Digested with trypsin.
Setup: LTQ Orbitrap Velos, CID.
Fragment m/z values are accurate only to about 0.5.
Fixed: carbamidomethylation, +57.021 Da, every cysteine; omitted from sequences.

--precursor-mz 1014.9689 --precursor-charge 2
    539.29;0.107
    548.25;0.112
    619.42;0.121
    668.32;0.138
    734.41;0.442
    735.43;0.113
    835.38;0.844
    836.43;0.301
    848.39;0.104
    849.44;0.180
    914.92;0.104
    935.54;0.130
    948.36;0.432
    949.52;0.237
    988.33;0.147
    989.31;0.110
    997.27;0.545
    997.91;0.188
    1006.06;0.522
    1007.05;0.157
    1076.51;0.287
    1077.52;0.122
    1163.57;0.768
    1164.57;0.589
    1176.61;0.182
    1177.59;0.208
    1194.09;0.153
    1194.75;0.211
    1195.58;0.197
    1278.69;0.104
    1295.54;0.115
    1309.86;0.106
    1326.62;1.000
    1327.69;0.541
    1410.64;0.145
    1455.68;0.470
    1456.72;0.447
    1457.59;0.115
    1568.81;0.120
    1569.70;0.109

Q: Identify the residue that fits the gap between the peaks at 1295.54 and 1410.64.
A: The peaks are 115.10 apart, matching aspartate (D) with residue mass 115.03.

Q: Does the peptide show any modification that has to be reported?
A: None.

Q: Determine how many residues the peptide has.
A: Length: 19 residues.

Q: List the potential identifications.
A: SNGTTLEYSQITDADNATK
Est. probability: 99%

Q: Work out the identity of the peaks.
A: 548.25 y5, 619.42 y6, 734.41 y7, 735.43 y7 M+1, 835.38 y8, 836.43 y8 M+1, 848.39 b8-18, 849.44 b8-17, 914.92 y17^2, 948.36 y9, 949.52 y9 M+1, 1006.06 precursor-18^2, 1076.51 y10, 1077.52 y10 M+1, 1163.57 y11, 1164.57 y11 M+1, 1176.61 b11-18, 1177.59 b11-17, 1295.54 b12, 1326.62 y12, 1327.69 y12 M+1, 1410.64 b13, 1455.68 y13, 1456.72 y13 M+1, 1568.81 y14, 1569.70 y14 M+1